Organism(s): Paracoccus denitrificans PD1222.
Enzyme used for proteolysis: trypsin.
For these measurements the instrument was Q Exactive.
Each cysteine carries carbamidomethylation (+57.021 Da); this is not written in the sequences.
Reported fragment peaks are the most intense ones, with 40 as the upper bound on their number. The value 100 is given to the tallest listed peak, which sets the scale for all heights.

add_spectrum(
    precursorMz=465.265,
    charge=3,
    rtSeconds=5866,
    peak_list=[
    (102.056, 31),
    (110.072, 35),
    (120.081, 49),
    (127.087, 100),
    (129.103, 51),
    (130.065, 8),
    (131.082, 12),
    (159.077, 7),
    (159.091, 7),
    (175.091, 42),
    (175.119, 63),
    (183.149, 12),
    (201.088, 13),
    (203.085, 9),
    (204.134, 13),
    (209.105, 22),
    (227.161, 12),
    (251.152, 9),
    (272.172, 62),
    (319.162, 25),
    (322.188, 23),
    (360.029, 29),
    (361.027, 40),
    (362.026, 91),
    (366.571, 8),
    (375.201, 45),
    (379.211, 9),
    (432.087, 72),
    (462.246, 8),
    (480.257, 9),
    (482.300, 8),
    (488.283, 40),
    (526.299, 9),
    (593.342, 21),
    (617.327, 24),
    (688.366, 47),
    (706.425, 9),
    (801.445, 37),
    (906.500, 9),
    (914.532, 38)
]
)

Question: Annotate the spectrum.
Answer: 175.119 y1 +R, 375.201 y3 +AE, 488.283 y4 +L, 617.327 y5 +E, 688.366 y6 +A, 801.445 y7 +L, 914.532 y8 +L, 526.299 y9^2 +H, 159.077 b2 +TG, 480.257 b5 +IAH, 593.342 b6 +L, 706.425 b7 +L, 906.500 b9 +AE, 462.246 b5-18, 131.082 a2, 322.188 int. IAH, 379.211 int. GIAH, 102.056 immonium E, 110.072 immonium H

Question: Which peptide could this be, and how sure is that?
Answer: TGIAHLLAELAER, secure

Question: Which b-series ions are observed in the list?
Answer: b2, b5, b6, b7 and b9.

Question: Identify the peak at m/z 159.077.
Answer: Ion b2 is the peak at m/z 159.077: the first 2 residues (TG), charge 1+.

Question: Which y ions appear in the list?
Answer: y1, y3, y4, y5, y6, y7, y8 and y9.

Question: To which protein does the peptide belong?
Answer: ABC transporter related protein (Pden_2014, A1B3L2), residues 270 to 282.